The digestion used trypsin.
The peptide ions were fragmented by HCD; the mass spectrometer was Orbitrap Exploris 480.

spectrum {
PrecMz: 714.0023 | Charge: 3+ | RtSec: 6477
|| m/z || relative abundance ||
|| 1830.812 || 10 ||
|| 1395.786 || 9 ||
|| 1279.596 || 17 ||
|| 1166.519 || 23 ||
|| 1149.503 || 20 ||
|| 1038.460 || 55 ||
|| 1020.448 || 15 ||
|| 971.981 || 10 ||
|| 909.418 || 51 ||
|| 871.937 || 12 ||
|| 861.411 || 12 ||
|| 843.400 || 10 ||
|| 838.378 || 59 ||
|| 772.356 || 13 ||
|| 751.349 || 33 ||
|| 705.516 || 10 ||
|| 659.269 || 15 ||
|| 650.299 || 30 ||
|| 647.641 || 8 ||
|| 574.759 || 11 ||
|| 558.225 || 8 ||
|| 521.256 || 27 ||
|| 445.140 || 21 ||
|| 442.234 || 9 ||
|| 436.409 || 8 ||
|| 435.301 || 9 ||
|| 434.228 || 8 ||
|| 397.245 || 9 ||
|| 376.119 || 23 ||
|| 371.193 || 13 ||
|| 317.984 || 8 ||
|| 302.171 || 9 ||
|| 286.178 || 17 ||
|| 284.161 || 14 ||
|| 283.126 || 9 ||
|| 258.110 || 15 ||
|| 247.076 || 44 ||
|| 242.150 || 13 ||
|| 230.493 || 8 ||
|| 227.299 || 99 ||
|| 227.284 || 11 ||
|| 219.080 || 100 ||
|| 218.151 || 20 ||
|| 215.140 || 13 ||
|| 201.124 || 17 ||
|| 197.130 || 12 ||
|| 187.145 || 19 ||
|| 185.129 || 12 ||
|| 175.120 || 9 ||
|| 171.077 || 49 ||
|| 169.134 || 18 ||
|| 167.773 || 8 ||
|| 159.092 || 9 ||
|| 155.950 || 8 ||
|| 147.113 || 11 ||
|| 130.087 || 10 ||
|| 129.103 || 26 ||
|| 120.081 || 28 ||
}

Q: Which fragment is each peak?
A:
  147.113 y1
  218.151 y2
  434.228 y4
  521.256 y5
  650.299 y6
  751.349 y7
  838.378 y8
  909.418 y9
  1038.460 y10
  1166.519 y11
  1279.596 y12
  247.076 b2
  376.119 b3
  861.411 b8
  129.103 y1-H2O
  130.087 y1-NH3
  201.124 y2-NH3
  1020.448 y10-H2O
  1149.503 y11-NH3
  574.759 y11-H2O++
  445.140 b4-H2O
  558.225 b5-H2O
  659.269 b6-H2O
  772.356 b7-H2O
  843.400 b8-H2O
  219.080 a2
  185.129 int(LA)
  187.145 int(LT-CO)
  197.130 int(LT-H2O)
  215.140 int(LT)
  242.150 int(LQ)
  258.110 int(QE)
  284.161 int(SLT-H2O)
  286.178 int(TLA)
  302.171 int(SLT)
  371.193 int(LQE)

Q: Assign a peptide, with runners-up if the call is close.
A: DMESLTLALQEASTESSEAK, probability 0.99

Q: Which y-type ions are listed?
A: y1, y2, y4, y5, y6, y7, y8, y9, y10, y11 and y12.